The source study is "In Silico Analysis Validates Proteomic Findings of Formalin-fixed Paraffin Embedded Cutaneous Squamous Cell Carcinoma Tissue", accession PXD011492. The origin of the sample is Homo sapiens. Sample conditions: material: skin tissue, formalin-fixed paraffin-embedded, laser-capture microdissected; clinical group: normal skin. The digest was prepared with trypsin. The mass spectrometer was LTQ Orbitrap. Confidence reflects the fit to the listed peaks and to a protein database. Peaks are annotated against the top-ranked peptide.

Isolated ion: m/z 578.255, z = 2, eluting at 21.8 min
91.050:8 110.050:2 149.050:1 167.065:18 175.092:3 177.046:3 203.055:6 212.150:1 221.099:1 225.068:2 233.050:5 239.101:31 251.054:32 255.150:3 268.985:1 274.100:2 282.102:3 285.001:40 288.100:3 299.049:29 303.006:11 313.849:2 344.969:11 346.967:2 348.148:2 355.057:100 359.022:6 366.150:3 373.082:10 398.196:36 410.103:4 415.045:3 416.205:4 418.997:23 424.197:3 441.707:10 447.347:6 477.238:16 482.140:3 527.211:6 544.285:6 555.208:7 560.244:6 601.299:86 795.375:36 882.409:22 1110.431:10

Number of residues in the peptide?
The peptide is 11 residues long.

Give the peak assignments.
[(544.285, "y5"), (601.299, "y6 +G"), (795.375, "y7 +H[Carbamidomethyl]"), (398.196, "y7^2"), (882.409, "y8 +S"), (441.707, "y8^2"), (274.100, "b3 +SDA"), (555.208, "b5 +SH[Carbamidomethyl]")]

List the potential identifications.
SDASH[Carbamidomethyl]GQSGPR
Confidence in the match: 0.90

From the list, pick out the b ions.
b3 and b5.

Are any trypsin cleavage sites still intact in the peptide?
No, none.

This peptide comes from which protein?
Filaggrin (FLG, P20930), residues 1528 to 1538.

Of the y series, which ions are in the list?
y5, y6, y7 and y8.